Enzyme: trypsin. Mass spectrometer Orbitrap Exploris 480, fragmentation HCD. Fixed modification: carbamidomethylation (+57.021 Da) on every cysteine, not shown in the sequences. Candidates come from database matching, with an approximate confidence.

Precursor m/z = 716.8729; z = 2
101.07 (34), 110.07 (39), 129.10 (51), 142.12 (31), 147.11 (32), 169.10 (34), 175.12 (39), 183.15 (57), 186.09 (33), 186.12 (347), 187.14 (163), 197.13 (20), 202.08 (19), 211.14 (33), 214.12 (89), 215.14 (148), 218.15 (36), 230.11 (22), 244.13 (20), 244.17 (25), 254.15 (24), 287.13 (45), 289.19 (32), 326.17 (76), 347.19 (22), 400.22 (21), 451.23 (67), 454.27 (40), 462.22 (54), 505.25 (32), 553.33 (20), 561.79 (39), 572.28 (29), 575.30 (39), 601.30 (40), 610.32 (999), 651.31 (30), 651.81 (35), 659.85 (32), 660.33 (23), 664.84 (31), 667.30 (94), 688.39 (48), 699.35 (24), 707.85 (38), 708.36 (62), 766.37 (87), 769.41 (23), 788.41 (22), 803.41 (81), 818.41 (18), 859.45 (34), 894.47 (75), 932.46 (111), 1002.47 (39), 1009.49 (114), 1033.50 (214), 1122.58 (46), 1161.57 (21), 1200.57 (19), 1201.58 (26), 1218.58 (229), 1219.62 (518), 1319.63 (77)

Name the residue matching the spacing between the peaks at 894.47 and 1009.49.
The spacing of 115.02 matches aspartate (D), whose residue mass is 115.03.

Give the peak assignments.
{"y(1) +R": 175.12, "y(3) +FE": 451.23, "y(5) +TD": 667.30, "y(6) +V": 766.37, "y(7) +K": 894.47, "y(8) +D": 1009.49, "y(8)^2+": 505.25, "y(9) +L": 1122.58, "y(9)^2+": 561.79, "y(10) +P": 1219.62, "y(10)^2+": 610.32, "y(11)^2+ +V": 659.85, "b(2) +NV": 214.12, "y(2)-NH3": 287.13, "a(2)": 186.12, "precursor-NH3^2+": 708.36, "int(PL-CO)": 183.15, "int(VP)": 197.13, "int(PL)": 211.14, "int(DK)": 244.13, "int(PLD)": 326.17, "int(PLDK)": 454.27, "int(PLDKV)": 553.33}

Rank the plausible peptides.
NVPLDKVTDFER (99%)
Probably co-isolated: ITGQTEDLLDEAK/2 at m/z 716.86, with y(1) 147.11, b(2) 215.14, y(2) 218.15, y(3) 347.19, b(4) 400.22, y(4) 462.22, y(5) 575.30, y(6) 688.39, y(7) 803.41, y(8) 932.46, y(9) 1033.50, y(11) 1218.58, y(12) 1319.63